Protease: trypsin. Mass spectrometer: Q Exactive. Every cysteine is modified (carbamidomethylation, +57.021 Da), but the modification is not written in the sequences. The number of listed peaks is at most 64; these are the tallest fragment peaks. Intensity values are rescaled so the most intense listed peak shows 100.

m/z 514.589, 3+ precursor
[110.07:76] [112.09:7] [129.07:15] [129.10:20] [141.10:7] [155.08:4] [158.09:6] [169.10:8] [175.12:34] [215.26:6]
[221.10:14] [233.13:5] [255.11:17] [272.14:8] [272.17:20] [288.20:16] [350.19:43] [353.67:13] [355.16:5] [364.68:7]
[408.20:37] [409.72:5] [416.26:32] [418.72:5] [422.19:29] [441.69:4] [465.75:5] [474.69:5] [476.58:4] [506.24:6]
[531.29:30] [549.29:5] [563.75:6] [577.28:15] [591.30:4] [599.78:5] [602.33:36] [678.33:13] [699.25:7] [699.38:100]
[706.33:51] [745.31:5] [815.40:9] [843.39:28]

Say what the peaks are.
175.12 -> y1+; 416.26 -> y4+; 531.29 -> y5+; 602.33 -> y6+; 699.38 -> y7+; 350.19 -> y7++; 418.72 -> y8++; 272.14 -> b2+; 577.28 -> b5+; 706.33 -> b6+; 353.67 -> b6++; 843.39 -> b7+; 422.19 -> b7++; 506.24 -> b9++; 563.75 -> b10++; 158.09 -> y1-NH3+; 409.72 -> y8-H2O++; 255.11 -> b2-NH3+; 549.29 -> a5+; 678.33 -> a6+; 815.40 -> a7+; 141.10 -> PA-CO internal; 169.10 -> PA internal; 355.16 -> PADA internal; 110.07 -> immonium H; 112.09 -> immonium R-NH3

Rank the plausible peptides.
DRPAHEHPADALGR
ID confidence: 99%

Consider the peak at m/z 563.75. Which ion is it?
The peak at m/z 563.75 is assigned to b10++, which represents the first 10 residues (DRPAHEHPAD), charge 2+.